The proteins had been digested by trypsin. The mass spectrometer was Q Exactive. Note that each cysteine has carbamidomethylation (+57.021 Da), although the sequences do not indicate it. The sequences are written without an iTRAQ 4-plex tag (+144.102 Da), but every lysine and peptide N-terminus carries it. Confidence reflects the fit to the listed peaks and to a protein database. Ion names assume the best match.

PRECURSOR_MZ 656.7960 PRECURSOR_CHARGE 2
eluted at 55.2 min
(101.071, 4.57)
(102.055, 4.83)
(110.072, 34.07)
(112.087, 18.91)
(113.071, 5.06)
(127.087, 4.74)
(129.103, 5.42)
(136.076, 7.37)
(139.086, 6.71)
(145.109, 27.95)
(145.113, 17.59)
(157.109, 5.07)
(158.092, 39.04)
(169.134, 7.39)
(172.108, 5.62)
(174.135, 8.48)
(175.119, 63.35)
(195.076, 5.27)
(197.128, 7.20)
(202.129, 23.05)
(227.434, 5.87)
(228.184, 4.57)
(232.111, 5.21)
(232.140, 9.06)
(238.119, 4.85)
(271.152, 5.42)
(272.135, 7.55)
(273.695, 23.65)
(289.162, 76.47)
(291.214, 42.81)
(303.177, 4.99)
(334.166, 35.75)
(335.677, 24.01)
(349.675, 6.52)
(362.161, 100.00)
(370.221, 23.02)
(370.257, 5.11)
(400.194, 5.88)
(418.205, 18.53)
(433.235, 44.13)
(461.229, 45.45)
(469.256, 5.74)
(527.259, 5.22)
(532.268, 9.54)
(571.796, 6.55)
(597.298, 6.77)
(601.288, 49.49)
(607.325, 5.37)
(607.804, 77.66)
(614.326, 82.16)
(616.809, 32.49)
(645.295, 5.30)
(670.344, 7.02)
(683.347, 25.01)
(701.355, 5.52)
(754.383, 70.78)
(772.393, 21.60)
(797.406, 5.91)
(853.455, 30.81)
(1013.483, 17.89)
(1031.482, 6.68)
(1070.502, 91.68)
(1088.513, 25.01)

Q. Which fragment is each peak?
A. y1 +R = 175.119; y2 +G = 232.140; y3 +G = 289.162; y4 +E = 418.205; y6 +PV = 614.326; b1 +G = 202.129; b2 +C = 362.161; b3 +V = 461.229; b4 +A = 532.268; y1-H2O = 157.109; y1-NH3 = 158.092; y3-H2O = 271.152; y3-NH3 = 272.135; y4-H2O = 400.194; y6-NH3 = 597.298; y7-H3PO4 = 683.347; y8-H3PO4 = 754.383; y9-H3PO4 = 853.455; y10-H3PO4 = 1013.483; b5-H3PO4 = 601.288; b7-H3PO4 = 797.406; a1 = 174.135; a2 = 334.166; a3 = 433.235; parent-H3PO4^2 = 607.804; int(PV-CO) = 169.134; int(PV) = 197.128; imm E = 102.055; imm R-NH3 = 112.087; cleaved tag = 145.109

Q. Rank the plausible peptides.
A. GCVAS[Phospho]PVEGGR
Certainty: 99%

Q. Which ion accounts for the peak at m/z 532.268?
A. At m/z 532.268: b4, corresponding to the first 4 residues (GCVA), charge 1+.

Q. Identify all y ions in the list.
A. y1, y2, y3, y4 and y6.